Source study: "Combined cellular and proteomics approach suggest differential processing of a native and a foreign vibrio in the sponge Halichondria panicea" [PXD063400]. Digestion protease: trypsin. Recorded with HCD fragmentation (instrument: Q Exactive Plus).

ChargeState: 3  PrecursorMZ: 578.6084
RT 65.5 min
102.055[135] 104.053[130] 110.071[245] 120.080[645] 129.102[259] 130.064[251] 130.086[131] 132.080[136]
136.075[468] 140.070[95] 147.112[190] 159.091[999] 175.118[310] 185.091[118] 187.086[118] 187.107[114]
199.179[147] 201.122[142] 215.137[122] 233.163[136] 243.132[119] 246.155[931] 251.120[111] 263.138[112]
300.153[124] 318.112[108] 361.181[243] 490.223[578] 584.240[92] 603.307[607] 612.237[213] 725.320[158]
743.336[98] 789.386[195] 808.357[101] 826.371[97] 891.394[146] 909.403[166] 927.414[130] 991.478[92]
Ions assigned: 175.12: y1 | 246.16: y2 | 361.18: y3 | 490.22: y4 | 603.31: y5 | 789.39: y6 | 991.48: y8 | 743.34: b6 | 612.24: b5-H2O | 725.32: b6-H2O | 826.37: b7-H2O | 927.41: b8-H2O | 102.06: a1 | 215.14: internal LT | 243.13: internal LE | 110.07: imm(H) | 120.08: imm(F) | 159.09: imm(W)
Call: ETFN[Deamidated]HLTTWLEDAR
Match confidence: probable, 90%
Calculated monoisotopic mass: 1732.8057 Da
Precursor mass error: -1.3 ppm
Explained intensity: 64%
Backbone bonds with an ion: 7 of 13
Measured neutral mass: 1732.803 Da